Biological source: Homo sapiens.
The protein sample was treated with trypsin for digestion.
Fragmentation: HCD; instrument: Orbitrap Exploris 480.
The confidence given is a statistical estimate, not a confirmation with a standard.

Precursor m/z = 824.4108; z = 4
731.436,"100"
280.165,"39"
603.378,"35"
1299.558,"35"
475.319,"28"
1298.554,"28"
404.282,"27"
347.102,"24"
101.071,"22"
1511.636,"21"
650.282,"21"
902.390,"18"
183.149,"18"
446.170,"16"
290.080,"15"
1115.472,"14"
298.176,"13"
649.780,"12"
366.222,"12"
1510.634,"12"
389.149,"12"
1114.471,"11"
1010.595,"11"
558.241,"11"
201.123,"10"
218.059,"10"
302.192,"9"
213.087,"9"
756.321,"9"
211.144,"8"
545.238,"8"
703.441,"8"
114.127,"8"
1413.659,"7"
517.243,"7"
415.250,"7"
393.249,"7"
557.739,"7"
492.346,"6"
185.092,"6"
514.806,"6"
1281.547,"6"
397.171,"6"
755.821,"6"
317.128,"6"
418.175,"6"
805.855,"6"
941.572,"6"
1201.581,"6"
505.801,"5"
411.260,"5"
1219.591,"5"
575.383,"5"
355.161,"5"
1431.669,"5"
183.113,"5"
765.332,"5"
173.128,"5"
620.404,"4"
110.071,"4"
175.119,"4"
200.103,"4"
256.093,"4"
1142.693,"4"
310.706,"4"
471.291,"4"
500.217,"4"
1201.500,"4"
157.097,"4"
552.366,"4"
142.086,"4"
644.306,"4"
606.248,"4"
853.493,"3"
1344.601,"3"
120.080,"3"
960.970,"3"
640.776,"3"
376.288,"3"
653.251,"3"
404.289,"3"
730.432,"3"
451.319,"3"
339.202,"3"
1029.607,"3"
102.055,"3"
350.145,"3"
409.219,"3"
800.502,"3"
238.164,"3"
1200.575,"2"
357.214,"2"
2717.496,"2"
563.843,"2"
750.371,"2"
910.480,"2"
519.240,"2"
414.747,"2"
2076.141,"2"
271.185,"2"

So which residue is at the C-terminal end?
Arginine [R].

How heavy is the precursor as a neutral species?
The expression (m/z − 1.00728) × 4 evaluates to 3293.614 Da.

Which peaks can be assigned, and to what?
101.071 -> immonium Q, 102.055 -> immonium E, 110.071 -> immonium H, 120.080 -> immonium F, 175.119 -> y1, 280.165 -> internal PLS-H2O, 298.176 -> internal PLS, 317.128 -> internal VGC[Carbamidomethyl], 339.202 -> internal QPL, 347.102 -> internal GC[Carbamidomethyl]E, 350.145 -> internal PDH, 357.214 -> internal SLVG, 376.288 -> a1, 389.149 -> internal C[Carbamidomethyl]EV, 397.171 -> internal PDPS, 404.282 -> b1, 409.219 -> y3, 411.260 -> internal PLSL, 446.170 -> internal VGC[Carbamidomethyl]E, 475.319 -> b2, 557.739 -> y8++, 575.383 -> a3, 603.378 -> b3, 640.776 -> y10-H2O++, 649.780 -> y10++, 703.441 -> a4, 731.436 -> b4, 755.821 -> y12++, 756.321 -> y12++ isotope, 765.332 -> y5, 902.390 -> y6, 941.572 -> b6, 1010.595 -> b7-H2O, 1114.471 -> y8, 1115.472 -> y8 isotope, 1201.500 -> y9, 1298.554 -> y10, 1299.558 -> y10 isotope, 1510.634 -> y12, 1511.636 -> y12 isotope

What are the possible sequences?
[TMTpro]-VAQQPLSLVGC[Carbamidomethyl]EVVPDPSPDHLY[Phospho]SFR (99%)

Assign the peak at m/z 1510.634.
m/z 1510.634 is due to y12, that is, the last 12 residues (PDPSPDHLYSFR), charge 1+.

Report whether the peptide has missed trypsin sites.
Zero.

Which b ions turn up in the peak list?
b1, b2, b3, b4 and b6.

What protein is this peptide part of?
Actin filament-associated protein 1-like 2 (AFAP1L2, Q8N4X5), residues 391 to 416.